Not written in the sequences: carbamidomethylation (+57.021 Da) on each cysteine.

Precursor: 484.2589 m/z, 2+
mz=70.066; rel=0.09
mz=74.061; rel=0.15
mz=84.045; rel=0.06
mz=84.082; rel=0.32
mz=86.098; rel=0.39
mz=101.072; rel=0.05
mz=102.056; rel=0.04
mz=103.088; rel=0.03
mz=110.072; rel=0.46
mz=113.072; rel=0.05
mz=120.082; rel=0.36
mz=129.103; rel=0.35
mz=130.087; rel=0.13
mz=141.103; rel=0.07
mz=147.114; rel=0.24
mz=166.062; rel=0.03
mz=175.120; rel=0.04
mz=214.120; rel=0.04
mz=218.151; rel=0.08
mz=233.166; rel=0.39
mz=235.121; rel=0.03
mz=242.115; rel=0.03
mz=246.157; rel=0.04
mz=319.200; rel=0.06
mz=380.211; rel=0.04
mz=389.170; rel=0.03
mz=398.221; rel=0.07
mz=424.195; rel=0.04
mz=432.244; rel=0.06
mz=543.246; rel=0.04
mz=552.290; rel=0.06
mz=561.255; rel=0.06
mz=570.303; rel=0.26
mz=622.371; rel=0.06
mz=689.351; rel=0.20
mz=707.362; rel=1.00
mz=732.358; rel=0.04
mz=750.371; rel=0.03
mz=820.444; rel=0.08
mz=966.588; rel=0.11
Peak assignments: y_1 +K at 147.114, y_2 +A at 218.151, y_3 +T at 319.200, y_6 +GGH at 570.303, y_7 +H at 707.362, y_8 +I at 820.444, b_3 +FIH at 398.221, b_7 at 750.371, y_1-H2O at 129.103, y_1-NH3 at 130.087, y_6-H2O at 552.290, y_7-H2O at 689.351, b_3-H2O at 380.211, b_7-H2O at 732.358, a_2 at 233.166, HGGH internal at 389.170, imm(T) at 74.061, imm(K-NH3) at 84.082, imm(L/I) at 86.098, imm(H) at 110.072, imm(F) at 120.082
Suggested sequence: FIHGGHTAK (0.99)
Modifications: none; Error: -0.3 ppm; Matched intensity: 83%; Cleavages seen: 6 of 8; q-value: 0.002; Peptide ends: one end was not made by the enzyme

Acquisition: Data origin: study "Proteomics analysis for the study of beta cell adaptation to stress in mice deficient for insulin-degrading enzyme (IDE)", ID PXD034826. Source organism: Mus musculus. Sample conditions: strain: NOD; material: pancreatic islets. The peptides result from digestion with trypsin. The spectra were recorded on timsTOF. Fragments with a clear isotope pattern were recalculated as singly charged ions.